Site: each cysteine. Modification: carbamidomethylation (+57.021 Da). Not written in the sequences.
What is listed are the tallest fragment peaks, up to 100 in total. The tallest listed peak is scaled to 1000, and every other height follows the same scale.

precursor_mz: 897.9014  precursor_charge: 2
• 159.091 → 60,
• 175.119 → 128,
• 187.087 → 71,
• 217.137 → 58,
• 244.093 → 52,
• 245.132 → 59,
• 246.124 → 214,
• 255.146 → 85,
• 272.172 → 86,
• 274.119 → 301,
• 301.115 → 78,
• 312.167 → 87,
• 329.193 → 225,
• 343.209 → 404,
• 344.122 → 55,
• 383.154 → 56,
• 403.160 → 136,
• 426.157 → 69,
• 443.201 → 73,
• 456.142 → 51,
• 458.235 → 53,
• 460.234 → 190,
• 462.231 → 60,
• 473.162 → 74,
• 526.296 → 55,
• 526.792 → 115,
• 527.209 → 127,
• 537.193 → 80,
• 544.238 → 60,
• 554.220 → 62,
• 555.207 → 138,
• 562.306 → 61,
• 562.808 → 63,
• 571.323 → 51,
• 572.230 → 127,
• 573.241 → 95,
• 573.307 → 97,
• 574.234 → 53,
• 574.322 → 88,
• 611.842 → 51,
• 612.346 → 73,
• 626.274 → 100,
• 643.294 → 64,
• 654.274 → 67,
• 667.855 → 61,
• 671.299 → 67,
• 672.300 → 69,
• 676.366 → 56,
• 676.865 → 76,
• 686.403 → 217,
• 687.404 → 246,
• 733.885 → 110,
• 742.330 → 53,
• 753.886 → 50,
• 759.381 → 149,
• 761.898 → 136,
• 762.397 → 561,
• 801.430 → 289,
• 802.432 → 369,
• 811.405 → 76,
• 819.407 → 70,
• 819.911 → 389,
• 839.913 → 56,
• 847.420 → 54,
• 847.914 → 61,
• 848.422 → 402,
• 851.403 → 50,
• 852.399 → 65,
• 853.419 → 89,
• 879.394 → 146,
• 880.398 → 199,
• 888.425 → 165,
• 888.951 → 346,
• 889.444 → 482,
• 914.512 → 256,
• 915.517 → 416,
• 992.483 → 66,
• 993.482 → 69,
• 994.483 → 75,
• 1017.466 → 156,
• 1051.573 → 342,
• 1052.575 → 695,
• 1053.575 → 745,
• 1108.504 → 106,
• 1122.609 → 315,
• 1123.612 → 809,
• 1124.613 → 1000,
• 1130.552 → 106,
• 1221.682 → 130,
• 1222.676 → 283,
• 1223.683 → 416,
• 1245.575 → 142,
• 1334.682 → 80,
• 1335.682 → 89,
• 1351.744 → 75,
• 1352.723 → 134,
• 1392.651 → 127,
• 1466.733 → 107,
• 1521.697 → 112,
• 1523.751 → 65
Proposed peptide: SWEFDIEEGMLDPAR (toss-up) or SWEFDLEEGMLDPAR (toss-up)
These differ only by I and L, which have the same mass.
Precursor neutral mass: 1793.788 Da
Assignments (top candidate): 343.21 y3; 274.12 b2; 246.12 a2; 888.43 y8; 1017.47 y9; 759.38 y7; 1245.58 y11; 403.16 b3; 175.12 y1; 1392.65 y12; 1521.70 y13; 1130.55 y10; 159.09 imm W; 458.24 y4; 571.32 y5

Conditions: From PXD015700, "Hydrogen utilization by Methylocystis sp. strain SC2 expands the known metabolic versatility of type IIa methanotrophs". Organism(s): Methylocystis hydrogenophila. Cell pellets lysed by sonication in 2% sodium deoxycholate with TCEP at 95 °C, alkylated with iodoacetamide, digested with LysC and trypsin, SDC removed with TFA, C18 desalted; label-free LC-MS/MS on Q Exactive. Sample details: strain: SC2; material: cells. Proteolysis was carried out with trypsin. The instrument in this experiment was Q Exactive.